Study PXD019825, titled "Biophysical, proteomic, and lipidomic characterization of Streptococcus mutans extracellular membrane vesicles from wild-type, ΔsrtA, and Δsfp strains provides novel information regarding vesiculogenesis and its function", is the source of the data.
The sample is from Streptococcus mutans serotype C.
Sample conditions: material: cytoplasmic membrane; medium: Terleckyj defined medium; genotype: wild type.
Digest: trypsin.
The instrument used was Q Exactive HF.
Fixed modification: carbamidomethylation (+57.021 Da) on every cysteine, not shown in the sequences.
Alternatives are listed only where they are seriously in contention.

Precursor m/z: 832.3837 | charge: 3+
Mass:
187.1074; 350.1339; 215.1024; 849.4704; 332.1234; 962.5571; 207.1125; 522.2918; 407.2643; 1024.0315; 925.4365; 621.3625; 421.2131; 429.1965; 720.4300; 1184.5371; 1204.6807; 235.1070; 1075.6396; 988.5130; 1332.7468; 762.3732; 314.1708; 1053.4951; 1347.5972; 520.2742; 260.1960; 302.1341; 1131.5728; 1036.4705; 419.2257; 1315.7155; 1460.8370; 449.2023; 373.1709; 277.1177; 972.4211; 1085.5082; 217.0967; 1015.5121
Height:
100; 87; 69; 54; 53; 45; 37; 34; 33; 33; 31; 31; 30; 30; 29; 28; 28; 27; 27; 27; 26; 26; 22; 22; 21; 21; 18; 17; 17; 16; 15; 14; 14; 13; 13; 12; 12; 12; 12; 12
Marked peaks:
187.1074 a2
215.1024 b2
925.4365 y8
429.1965 b4
1184.5371 y10
762.3732 y7
314.1708 b3
1053.4951 y9
1347.5972 y11
520.2742 y5
302.1341 internal EAT
1036.4705 y9-NH3
419.2257 y4
Likeliest peptide: DVVDVFEATTAYMQYNQTGTNK
How sure: 0.90
Runners-up: -
Mods: none
Molecular formula: C108H163N27O39S
Error: -1.2 ppm
Cleavages seen: 10 of 21
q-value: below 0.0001
Source protein: Peptide ABC transporter substrate-binding protein (IGS65_006550, A0AAX1K1D8)
Protein positions: 289-310
Protein's organism: Streptococcus mutans
Precursor neutral mass: 2494.129 Da
Residues whose order the peaks leave open: D1-V2, V5-A11, N16-Q17, G19-K22
Probably mixed in: FSDVAGAEEEKQELIEVVDFLK (3+), giving b2 235.1070, y2 260.1960, b3 350.1339, y3 407.2643, b4 449.2023, y4 522.2918, y5 621.3625, y6 720.4300, y7 849.4704, y8 962.5571, y9 1075.6396, y10 1204.6807, y11 1332.7468, y12 1460.8370